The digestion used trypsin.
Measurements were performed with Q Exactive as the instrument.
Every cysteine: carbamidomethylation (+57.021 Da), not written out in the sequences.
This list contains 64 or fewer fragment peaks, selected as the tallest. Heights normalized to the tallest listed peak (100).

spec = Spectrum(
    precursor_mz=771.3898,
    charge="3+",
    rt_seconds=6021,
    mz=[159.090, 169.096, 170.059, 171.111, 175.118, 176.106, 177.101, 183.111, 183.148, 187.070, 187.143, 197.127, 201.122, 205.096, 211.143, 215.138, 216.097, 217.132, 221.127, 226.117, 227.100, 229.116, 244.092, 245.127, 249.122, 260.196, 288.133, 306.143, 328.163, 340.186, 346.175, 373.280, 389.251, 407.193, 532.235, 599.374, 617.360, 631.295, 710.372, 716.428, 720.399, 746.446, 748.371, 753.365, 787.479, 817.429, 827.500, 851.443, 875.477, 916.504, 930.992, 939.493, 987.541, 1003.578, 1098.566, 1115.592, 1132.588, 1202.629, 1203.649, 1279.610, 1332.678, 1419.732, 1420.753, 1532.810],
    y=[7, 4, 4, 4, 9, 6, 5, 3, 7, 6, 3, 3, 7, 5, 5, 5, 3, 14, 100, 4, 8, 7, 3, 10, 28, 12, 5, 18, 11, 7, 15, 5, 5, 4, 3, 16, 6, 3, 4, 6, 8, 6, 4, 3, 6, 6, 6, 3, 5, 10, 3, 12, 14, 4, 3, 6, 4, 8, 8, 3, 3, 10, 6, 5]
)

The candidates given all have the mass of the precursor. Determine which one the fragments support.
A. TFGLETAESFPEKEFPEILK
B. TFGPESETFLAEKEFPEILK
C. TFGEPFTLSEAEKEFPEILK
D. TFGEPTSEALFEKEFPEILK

Selected: C, TFGEPFTLSEAEKEFPEILK. Ion matches (b and y): 9 for A, 11 for B, 16 for C and 11 for D.

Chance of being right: 0.99
Fragment assignments: y(2) (260.196), y(3) (373.280), y(3)++ (187.143), y(5) (599.374), y(6) (746.446), y(7) (875.477), y(8) (1003.578), y(10) (1203.649), y(12) (1419.732), y(12)++ (710.372), y(13) (1532.810), y(14)++ (817.429), y(16)++ (939.493), b(2) (249.122), b(3) (306.143), b(5) (532.235), y(9)-NH3 (1115.592), y(16)-NH3++ (930.992), b(3)-H2O (288.133), a(2) (221.127), internal FG-CO (177.101), internal LS-H2O (183.111), internal GE (187.070), internal TL-H2O (197.127), internal LS (201.122), internal FG (205.096), internal TL (215.138), internal PF-CO (217.132), internal EP (227.100), internal PF (245.127), internal PFT-H2O (328.163), internal PEI (340.186), internal PFT (346.175)